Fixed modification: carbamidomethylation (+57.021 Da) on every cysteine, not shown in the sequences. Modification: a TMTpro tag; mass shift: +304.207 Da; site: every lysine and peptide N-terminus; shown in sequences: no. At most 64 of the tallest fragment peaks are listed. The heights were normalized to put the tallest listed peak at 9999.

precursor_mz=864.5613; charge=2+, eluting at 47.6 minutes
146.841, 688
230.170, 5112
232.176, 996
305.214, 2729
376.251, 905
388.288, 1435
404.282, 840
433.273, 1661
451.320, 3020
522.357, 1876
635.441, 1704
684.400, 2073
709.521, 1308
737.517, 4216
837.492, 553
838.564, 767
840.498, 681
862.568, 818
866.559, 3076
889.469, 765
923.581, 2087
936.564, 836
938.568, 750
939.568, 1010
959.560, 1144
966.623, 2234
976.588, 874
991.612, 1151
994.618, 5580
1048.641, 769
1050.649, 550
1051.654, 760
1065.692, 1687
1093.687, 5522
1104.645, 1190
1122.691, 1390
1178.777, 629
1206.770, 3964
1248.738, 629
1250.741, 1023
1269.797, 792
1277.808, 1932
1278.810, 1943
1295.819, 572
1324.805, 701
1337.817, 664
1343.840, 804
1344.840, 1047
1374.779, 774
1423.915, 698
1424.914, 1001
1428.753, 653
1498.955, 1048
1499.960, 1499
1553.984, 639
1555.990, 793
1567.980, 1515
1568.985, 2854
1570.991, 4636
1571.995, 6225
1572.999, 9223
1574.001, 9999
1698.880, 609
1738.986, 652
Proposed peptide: KEGAVLAK (confident, 99%)
Elemental formula: C60[13C]21H141N13[15N]6O20; Precursor error: -2.7 ppm; Bonds covered: 7 of 7; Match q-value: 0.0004; Protein: Sulfhydryl oxidase 1 (QSOX1, O00391); Position in protein: 379-386; Organism: Homo sapiens
Fragment annotation:
146.841, 688 [?]
230.170, 5112 [?]
232.176, 996 [?]
305.214, 2729 [cleaved tag]
376.251, 905 [?]
388.288, 1435 [?]
404.282, 840 [?]
433.273, 1661 [?]
451.320, 3020 [y1]
522.357, 1876 [y2]
635.441, 1704 [y3]
684.400, 2073 [?]
709.521, 1308 [a1]
737.517, 4216 [b1]
837.492, 553 [?]
838.564, 767 [a2]
840.498, 681 [?]
862.568, 818 [y6]
866.559, 3076 [b2]
889.469, 765 [?]
923.581, 2087 [b3]
936.564, 836 [?]
938.568, 750 [?]
939.568, 1010 [?]
959.560, 1144 [?]
966.623, 2234 [a4]
976.588, 874 [?]
991.612, 1151 [y7]
994.618, 5580 [b4]
1048.641, 769 [?]
1050.649, 550 [?]
1051.654, 760 [?]
1065.692, 1687 [a5]
1093.687, 5522 [b5]
1104.645, 1190 [?]
1122.691, 1390 [?]
1178.777, 629 [a6]
1206.770, 3964 [b6]
1248.738, 629 [?]
1250.741, 1023 [?]
1269.797, 792 [?]
1277.808, 1932 [b7]
1278.810, 1943 [b7 isotope]
1295.819, 572 [?]
1324.805, 701 [?]
1337.817, 664 [?]
1343.840, 804 [?]
1344.840, 1047 [?]
1374.779, 774 [?]
1423.915, 698 [?]
1424.914, 1001 [?]
1428.753, 653 [?]
1498.955, 1048 [?]
1499.960, 1499 [?]
1553.984, 639 [?]
1555.990, 793 [?]
1567.980, 1515 [?]
1568.985, 2854 [?]
1570.991, 4636 [?]
1571.995, 6225 [?]
1572.999, 9223 [?]
1574.001, 9999 [?]
1698.880, 609 [?]
1738.986, 652 [?]

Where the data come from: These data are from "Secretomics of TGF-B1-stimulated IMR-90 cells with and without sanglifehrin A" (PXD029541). Biological source: Homo sapiens. Protease used: trypsin.